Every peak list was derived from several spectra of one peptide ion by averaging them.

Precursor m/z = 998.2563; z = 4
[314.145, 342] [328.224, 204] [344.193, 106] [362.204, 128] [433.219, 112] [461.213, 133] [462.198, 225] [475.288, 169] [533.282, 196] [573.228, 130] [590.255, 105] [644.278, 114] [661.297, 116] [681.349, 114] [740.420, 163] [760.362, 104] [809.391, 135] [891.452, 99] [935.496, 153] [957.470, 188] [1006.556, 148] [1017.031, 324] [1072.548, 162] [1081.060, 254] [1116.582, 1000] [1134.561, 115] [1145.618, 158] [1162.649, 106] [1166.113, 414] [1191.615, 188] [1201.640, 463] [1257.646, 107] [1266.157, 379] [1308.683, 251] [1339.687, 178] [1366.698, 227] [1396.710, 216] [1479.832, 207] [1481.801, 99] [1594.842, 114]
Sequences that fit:
1. E[Glu->pyro-Glu]SRSAIAN[Deamidated]KTQN[Deamidated]FEVVAQYQFDFGLRPSIAYLQSK (0.90)
PTMs: cyclisation to pyroglutamate on E1, deamidation on N8 and deamidation on N12 | Calculated mass: 3988.9959 Da | Stretches of unproven order: E1-V15, Q20-D22, F23-L25, P27-Y31, Q33-K35
Peak identities:
  344.193 y(3)-18
  362.204 y(3)
  475.288 y(4)
  740.420 y(13)(2+)
  935.496 y(16)(2+)
  1006.556 y(9)
  1017.031 y(17)(2+)
  1072.548 y(18)-17(2+)
  1081.060 y(18)(2+)
  1116.582 y(19)(2+)
  1162.649 y(10)
  1166.113 y(20)(2+)
  1479.832 y(13)

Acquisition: This sample is of Escherichia coli origin. Fragmentation by HCD.